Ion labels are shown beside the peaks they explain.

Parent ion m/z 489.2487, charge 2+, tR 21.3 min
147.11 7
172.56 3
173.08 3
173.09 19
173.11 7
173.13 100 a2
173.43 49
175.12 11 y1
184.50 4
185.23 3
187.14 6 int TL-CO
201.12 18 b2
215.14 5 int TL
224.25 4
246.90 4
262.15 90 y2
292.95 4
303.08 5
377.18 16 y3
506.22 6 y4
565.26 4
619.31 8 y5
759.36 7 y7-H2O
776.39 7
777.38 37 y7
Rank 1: SIGTLEN[Deamidated]SR
Est. probability: 0.99
Other contenders: n/a
Modifications: deamidation on N7
Molecular formula: C39H68N12O17
Monoisotopic mass: 976.4825 Da
Cleavages seen: 6 of 8
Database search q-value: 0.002
From protein: Protein-arginine kinase (mcsB, Q18CB0)
Position in protein: 254-262

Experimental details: The sample comes from Clostridioides difficile 630. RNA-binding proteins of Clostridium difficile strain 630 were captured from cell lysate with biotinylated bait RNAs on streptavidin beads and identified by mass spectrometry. Sample conditions: strain: 630; material: cell lysate; extract: RNA-bait pull-down eluate (streptavidin beads). The proteins had been digested by trypsin. The spectra come from Orbitrap Fusion, and fragmentation was by HCD.